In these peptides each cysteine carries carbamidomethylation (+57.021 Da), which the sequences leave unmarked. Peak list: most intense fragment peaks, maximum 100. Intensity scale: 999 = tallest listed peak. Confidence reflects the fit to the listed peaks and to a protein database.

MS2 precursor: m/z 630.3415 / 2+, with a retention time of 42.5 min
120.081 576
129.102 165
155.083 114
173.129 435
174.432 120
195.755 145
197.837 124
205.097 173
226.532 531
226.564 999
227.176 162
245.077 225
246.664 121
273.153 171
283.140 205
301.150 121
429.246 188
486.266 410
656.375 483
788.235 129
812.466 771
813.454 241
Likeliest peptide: FGSGVGVGLGPGQK
Reliability: 0.90
Formula: C56H90N16O17
Monoisotopic mass: 1258.6670 Da
Precursor mass error: +1.2 ppm
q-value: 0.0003
Residues the ladder does not order: F1-G2, S3-V5, G6-V7, G8-L9, P11-K14
Peak identities: {"y4+": 429.246, "y5+": 486.266, "y7+": 656.375, "y9+": 812.466, "b2+": 205.097, "y1-H2O+": 129.102, "int. PGQ": 283.140, "int. GSGV": 301.150, "imm. F": 120.081}

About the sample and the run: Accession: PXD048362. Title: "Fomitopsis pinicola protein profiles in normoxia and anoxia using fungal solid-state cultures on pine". Organism(s): Fomitopsis pinicola. Digest: trypsin. Source instrument: Orbitrap Exploris 480.